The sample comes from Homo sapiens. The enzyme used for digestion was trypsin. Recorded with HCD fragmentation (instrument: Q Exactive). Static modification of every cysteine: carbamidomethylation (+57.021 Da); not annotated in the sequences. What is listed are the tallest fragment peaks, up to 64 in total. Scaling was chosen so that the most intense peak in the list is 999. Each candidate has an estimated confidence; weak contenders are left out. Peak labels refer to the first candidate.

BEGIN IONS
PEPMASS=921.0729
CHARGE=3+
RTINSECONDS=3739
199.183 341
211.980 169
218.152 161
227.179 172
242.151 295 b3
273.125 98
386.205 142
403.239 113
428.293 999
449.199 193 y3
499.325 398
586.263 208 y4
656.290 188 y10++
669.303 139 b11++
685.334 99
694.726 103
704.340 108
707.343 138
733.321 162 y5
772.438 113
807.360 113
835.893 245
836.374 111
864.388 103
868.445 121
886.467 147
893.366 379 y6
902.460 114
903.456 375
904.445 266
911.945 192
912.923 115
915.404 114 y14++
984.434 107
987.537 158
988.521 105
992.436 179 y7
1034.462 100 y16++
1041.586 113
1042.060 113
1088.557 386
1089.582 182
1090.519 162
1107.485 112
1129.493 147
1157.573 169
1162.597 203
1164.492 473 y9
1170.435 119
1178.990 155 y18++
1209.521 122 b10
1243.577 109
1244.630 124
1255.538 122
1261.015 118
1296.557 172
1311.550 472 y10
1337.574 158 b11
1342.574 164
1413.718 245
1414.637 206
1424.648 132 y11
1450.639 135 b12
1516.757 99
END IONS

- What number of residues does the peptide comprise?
  Length: 22 residues.

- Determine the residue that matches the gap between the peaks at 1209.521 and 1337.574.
  The observed gap, 128.053, agrees with the residue mass of glutamine (Q), 128.059.

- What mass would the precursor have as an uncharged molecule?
  2760.197 Da, calculated as (m/z − 1.00728) × 3.

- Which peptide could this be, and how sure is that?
  GLAYCETHYNQLFGDVCFHCNR
Estimated confidence: 99%

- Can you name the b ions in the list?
  b3, b10, b11 and b12.

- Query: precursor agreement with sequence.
  Calculated m/z: 921.0617; error: +12.2 ppm.